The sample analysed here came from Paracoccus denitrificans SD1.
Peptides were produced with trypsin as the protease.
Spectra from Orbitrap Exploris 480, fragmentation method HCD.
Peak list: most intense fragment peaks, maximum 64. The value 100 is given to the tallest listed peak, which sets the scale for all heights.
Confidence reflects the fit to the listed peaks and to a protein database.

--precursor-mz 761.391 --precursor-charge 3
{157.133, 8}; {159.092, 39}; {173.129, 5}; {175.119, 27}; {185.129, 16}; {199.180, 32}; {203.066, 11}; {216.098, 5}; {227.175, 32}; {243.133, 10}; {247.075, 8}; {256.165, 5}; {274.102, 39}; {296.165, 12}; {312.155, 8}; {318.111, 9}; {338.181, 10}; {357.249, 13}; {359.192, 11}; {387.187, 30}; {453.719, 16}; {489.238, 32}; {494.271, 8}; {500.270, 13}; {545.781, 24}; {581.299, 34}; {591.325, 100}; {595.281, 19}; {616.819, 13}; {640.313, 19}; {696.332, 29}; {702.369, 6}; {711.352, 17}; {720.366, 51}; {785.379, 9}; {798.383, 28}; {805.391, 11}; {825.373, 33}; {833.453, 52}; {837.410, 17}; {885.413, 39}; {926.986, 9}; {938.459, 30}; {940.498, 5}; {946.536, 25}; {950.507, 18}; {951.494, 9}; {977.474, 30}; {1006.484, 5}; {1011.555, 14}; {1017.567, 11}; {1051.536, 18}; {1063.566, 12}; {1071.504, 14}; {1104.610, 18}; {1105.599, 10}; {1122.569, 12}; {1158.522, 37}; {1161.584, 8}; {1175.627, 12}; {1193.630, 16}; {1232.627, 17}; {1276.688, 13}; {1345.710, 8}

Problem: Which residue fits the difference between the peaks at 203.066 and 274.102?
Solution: The residue mass of alanine (A) is 71.037, which matches the gap of 71.036.

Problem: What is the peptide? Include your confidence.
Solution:
1. SDALLGYTNATASALLEPGVYR | 99%

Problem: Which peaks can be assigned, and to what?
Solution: y5 591.325, y7 833.453, b3 274.102, b4 387.187, y1 175.119, y8 946.536, y10 1104.610, b5 500.270, y12 1276.688, y5 2+ 296.165, y11 1175.627, y9 1017.567, b2 203.066, a4 359.192, y2 338.181, y4 494.271, b10 1006.484

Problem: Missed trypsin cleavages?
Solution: It has none.

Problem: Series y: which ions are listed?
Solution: y1, y2, y4, y5, y7, y8, y9, y10, y11 and y12.

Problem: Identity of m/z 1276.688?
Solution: m/z 1276.688 corresponds to y12, i.e. the last 12 residues (TASALLEPGVYR), charge 1+.

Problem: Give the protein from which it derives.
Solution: Multisubunit potassium/proton antiporter, PhaD subunit (Pden_1287, A1B1J8), residues 519 to 540.